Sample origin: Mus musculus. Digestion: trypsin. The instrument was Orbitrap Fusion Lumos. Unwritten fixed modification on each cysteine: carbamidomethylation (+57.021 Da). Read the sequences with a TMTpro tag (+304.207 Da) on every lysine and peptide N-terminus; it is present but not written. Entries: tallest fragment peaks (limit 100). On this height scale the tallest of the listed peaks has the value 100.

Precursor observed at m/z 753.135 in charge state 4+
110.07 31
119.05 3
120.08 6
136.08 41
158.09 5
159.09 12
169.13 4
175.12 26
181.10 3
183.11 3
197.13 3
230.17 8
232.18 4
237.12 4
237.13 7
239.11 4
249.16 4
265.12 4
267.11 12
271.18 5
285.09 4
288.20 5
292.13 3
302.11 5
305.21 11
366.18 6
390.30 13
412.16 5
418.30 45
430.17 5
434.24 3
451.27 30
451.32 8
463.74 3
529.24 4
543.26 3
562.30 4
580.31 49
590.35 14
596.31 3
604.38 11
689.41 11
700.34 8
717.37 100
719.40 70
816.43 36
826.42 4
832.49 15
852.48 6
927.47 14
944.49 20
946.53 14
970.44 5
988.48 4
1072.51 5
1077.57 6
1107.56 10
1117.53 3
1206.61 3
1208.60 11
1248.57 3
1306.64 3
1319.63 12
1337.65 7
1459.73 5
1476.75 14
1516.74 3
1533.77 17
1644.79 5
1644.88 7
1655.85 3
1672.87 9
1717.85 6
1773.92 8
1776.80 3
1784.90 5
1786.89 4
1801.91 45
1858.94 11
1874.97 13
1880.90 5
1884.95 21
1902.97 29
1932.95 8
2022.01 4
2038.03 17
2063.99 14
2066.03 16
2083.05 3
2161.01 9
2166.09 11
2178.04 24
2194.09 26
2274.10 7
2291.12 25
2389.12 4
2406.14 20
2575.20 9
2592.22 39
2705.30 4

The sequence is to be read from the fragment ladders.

The precursor is at m/z 753.135, its charge is 4+, and its neutral mass is 3008.511 Da.

y ladder (C-terminus first), start = water + proton (19.018):
y1 175.12: +156.10 = R
y2 288.20: +113.08 = L/I
y3 451.27: +163.07 = Y
y4 580.31: +129.04 = E
y5 717.37: +137.06 = H
y6 816.43: +99.06 = V
y7 944.49: +128.06 = Q
y8 1107.56: +163.07 = Y
y9 1208.60: +101.04 = T
y10 1337.65: +129.05 = E
y12 1533.77: +196.12 = a gap that fits P + V (order open)
y(n) 1932.95: +399.18 = unidentified residues
y(n) 2063.99: +131.04 = M
y(n) 2178.04: +114.05 = N
y(n) 2291.12: +113.08 = L/I
y(n) 2406.14: +115.02 = D
y(n) 2592.22: +186.08 = W
Intact peptide (MH+) less the final y ion: 417.30 = L/I with the terminal +304.21

b-ion ladder, read starting at the N-terminus, from a single proton (1.007):
b1 418.30: +417.29 = L/I with the terminal +304.21
b2 604.38: +186.08 = W
b3 719.40: +115.02 = D
b4 832.49: +113.09 = L/I
b5 946.53: +114.04 = N
b6 1077.57: +131.04 = M
b7 1206.61: +129.04 = E
b9 1476.75: +270.14 = a gap that fits N + R (order open)
b11 1672.87: +196.12 = a gap that fits P + V (order open)
b12 1801.91: +129.04 = E
b13 1902.97: +101.06 = T
b14 2066.03: +163.06 = Y
b15 2194.09: +128.06 = Q

Result: LWDLNME[270.14][196.12]ETYQVHEYLR, incomplete where a mass is shown. Leu and Ile weigh the same, so both are written L.

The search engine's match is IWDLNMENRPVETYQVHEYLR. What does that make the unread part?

270.14 = NR (calculated 270.144)
196.12 = PV (calculated 196.121)
Calculated mass 3008.514 Da; observed 3008.511 Da.

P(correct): 99%
Fragment assignments: y1 +R at 175.12, y2 +L at 288.20, y3 +Y at 451.27, y4 +E at 580.31, y5 +H at 717.37, y6 +V at 816.43, y7 +Q at 944.49, y8 +Y at 1107.56, y9 +T at 1208.60, y10 +E at 1337.65, y12 +PV at 1533.77, y15 +ENR at 1932.95, y16 +M at 2063.99, y17 +N at 2178.04, y18 +L at 2291.12, y19 +D at 2406.14, y20 +W at 2592.22, b1 +I at 418.30, b2 +W at 604.38, b3 +D at 719.40, b4 +L at 832.49, b5 +N at 946.53, b6 +M at 1077.57, b7 +E at 1206.61, b9 +NR at 1476.75, b11 +PV at 1672.87, b12 +E at 1801.91, b13 +T at 1902.97, b14 +Y at 2066.03, b15 +Q at 2194.09, y1-NH3 at 158.09, y2-NH3 at 271.18, y3-NH3 at 434.24, y4-H2O at 562.30, y5-NH3 at 700.34, y7-NH3 at 927.47, y7-H2O++ at 463.74, y10-H2O at 1319.63, y12-NH3 at 1516.74, y14-NH3 at 1786.89, y17-NH3 at 2161.01, y18-NH3 at 2274.10, y19-NH3 at 2389.12, y20-NH3 at 2575.20, b9-NH3 at 1459.73, b11-NH3 at 1655.85, b12-NH3 at 1784.90, b13-H2O at 1884.95, b19-NH3 at 2705.30, a1 at 390.30, a11 at 1644.88, a12 at 1773.92, a13 at 1874.97, a14 at 2038.03, a15 at 2166.09, internal PV-CO at 169.13, internal PV at 197.13, internal TY-CO at 237.12, internal VH at 237.13, internal HE-CO at 239.11, internal TY at 265.12, internal HE at 267.11, internal YQ at 292.13, internal WD at 302.11, internal VHE at 366.18, internal HEY-H2O at 412.16, internal HEY at 430.17, internal WDLN at 529.24, internal HEYL at 543.26, immonium H at 110.07, immonium Y at 136.08, immonium W at 159.09, intact tag at 305.21